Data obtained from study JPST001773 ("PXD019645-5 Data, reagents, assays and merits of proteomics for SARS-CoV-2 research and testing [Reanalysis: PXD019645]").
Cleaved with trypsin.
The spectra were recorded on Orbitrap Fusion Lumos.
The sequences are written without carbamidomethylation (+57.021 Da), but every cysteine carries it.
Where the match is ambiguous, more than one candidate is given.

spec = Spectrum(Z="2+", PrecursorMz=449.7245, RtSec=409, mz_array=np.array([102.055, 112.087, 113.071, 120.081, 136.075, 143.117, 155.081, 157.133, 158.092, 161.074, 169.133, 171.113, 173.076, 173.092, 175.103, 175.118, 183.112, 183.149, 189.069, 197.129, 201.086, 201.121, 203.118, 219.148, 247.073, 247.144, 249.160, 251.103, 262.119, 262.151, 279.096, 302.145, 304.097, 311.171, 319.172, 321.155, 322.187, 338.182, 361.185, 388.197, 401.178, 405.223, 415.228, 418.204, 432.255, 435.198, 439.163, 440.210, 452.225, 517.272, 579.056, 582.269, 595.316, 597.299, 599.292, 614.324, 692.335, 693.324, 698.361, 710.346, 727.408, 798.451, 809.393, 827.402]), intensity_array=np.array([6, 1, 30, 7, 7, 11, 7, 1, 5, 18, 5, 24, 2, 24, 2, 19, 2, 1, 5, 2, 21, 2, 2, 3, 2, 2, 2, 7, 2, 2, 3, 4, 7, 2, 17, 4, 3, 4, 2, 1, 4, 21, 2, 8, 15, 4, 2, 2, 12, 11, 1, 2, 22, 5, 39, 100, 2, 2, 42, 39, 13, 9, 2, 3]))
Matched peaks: y1 +R at 175.12, y2 +Y at 338.18, y3 +N at 452.23, y4 +F at 599.29, y5 +V at 698.36, y6 +E at 827.40, b2 +AE at 201.09, y1-NH3 at 158.09, y2-NH3 at 321.16, y3-NH3 at 435.20, y4-NH3 at 582.27, y6-H2O at 809.39, a2 at 173.09, int(VFN) at 361.19, imm E at 102.06, imm R-NH3 at 112.09, imm F at 120.08, imm Y at 136.08
First choice: AEVFNYR, probability 99%
Modifications: none
Precursor error: -0.0 ppm
Explained intensity: 32%
Bonds covered: 6 of 6
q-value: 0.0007